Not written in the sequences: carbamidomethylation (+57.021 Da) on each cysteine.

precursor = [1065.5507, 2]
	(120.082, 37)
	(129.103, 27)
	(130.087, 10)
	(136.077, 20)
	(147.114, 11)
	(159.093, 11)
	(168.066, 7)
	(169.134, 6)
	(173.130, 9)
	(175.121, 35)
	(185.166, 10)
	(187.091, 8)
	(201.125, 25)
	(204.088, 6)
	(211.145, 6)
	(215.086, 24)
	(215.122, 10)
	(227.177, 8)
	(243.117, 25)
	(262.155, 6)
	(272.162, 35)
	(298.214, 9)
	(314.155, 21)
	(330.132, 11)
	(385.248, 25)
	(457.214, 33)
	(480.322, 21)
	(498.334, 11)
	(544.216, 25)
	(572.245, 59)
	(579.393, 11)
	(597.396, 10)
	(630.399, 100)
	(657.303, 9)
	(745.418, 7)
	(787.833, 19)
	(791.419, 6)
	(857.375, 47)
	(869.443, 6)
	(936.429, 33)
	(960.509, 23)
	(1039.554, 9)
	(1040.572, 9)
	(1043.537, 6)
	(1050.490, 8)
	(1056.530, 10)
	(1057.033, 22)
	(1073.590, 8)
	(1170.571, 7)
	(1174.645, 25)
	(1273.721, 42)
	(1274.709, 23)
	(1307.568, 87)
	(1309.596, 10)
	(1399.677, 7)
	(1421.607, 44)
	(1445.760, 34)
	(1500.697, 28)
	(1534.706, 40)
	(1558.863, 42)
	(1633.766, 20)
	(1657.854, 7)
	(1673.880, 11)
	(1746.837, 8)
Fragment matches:
173.130	int(VT-CO)
175.121	y1
201.125	int(VT)
227.177	int(IL)
243.117	b2-H2O
457.214	b4
572.245	b5
630.399	y6
745.418	y7
857.375	b8
960.509	y9
1056.530	p-H2O++
1057.033	p-NH3++
1073.590	y10
1170.571	b11
1174.645	y11
1273.721	y12
1445.760	y14
1500.697	b14
1558.863	y15
1673.880	y16
Assignment: M[Oxidation]LVD[Dehydrated]DIGDVTITNDGATILR
Estimated confidence: toss-up
Next best: none

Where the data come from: The biological material was derived from Arabidopsis thaliana. Sample conditions: strain: Col-0; genotype: wild type; material: seedlings (cotyledons); treatment: lincomycin; time: 6 days after sowing; extract: soluble protein fraction. The protein sample was treated with trypsin for digestion. The data come from Q Exactive.